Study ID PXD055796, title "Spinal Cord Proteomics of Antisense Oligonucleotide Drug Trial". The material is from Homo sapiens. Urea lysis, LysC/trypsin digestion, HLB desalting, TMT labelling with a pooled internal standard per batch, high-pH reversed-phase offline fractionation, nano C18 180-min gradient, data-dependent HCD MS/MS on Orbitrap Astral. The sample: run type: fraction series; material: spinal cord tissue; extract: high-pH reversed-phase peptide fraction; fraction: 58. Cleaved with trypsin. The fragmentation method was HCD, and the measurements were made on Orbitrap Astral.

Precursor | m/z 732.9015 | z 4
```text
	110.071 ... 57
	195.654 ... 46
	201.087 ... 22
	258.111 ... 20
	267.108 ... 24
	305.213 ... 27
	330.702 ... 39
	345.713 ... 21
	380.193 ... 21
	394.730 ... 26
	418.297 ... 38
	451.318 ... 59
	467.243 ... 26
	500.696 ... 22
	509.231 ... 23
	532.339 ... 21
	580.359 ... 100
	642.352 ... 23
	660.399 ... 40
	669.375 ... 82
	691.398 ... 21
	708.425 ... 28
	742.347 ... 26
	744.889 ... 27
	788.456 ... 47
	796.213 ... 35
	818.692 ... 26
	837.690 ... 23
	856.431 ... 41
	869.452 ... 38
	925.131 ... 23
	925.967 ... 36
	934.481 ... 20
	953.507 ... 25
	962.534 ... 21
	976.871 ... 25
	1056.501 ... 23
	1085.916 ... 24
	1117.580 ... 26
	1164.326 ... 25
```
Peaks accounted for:
110.071 imm H
305.213 intact tag
345.713 y_3-H2O++
380.193 internal EIH
418.297 b_1
451.318 y_1
509.231 internal EIHE
532.339 b_2
580.359 y_2
660.399 b_3
691.398 y_3-NH3
708.425 y_3
788.456 b_4
869.452 b_12++
976.871 prec+++
1117.580 b_7
Candidate peptides:
#1 [+304.2071]-LNQQAEELQEIHEIQLQEK[+304.2071] - very high, 99%
Modifications: a TMTpro tag on the N-terminus and a TMTpro tag on K19; Matched intensity: 46%; Bond coverage: 9 of 18; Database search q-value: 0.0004; Protein: Golgin subfamily A member 4 (GOLGA4, Q13439); Location: 1051-1069; Species: Homo sapiens; Neutral mass: 2927.577 Da; Stretches of unproven order: A5-E7, L8-H12, E13-L16